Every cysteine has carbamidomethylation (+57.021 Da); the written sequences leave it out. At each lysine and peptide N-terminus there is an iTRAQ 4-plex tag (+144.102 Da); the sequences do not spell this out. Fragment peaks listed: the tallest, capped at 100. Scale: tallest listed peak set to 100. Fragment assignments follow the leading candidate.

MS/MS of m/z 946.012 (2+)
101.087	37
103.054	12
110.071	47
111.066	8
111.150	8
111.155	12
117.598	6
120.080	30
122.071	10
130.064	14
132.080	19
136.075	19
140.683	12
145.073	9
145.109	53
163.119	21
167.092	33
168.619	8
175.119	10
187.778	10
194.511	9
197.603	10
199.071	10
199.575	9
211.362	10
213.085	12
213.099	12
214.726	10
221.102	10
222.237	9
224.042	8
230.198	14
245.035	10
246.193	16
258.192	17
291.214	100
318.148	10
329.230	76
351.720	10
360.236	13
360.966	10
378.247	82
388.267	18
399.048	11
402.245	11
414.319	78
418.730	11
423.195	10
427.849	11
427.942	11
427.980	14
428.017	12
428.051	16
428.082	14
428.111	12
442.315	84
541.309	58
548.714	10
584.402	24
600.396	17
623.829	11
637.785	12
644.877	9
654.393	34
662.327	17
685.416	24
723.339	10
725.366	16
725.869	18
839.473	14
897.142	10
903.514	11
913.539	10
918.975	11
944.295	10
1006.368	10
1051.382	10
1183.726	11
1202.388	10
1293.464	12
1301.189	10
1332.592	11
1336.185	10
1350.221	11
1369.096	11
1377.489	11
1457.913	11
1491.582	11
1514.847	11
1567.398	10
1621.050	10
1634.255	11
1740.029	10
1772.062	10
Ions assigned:
* 291.214 = y1
* 378.247 = y2
* 541.309 = y3
* 654.393 = y4
* 839.473 = y6
* 725.366 = y11^2
* 258.192 = b1
* 329.230 = b2
* 442.315 = b3
* 685.416 = b5
* 360.236 = y2-H2O
* 230.198 = a1
* 414.319 = a3
* 110.071 = H immonium
* 136.075 = Y immonium
* 145.109 = cleaved tag
* 725.869 = y11^2 isotope
Peptide call: LALWGEHTGQLYSK
ID confidence: 0.99
PTMs: only the fixed ones | Molecular formula: C82[13C]6H135N21[15N]2O23 | Calculated monoisotopic mass: 1890.0243 Da | Explained intensity: 44% | Bond coverage: 9 of 13 | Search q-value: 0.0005 | Order taken from the database: W4-G5, E6-T8, G9-Q10

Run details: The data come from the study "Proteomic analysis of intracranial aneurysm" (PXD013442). Origin (species): Homo sapiens. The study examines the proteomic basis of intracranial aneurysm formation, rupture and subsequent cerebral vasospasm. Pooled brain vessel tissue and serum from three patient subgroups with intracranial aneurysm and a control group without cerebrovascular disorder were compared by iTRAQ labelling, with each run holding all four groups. Sample conditions: material: brain vessel tissue; groups in itraq mix: control and three intracranial aneurysm subgroups (pooled). Digestion was done with trypsin. Spectra were acquired by HCD fragmentation; the instrument was LTQ Orbitrap.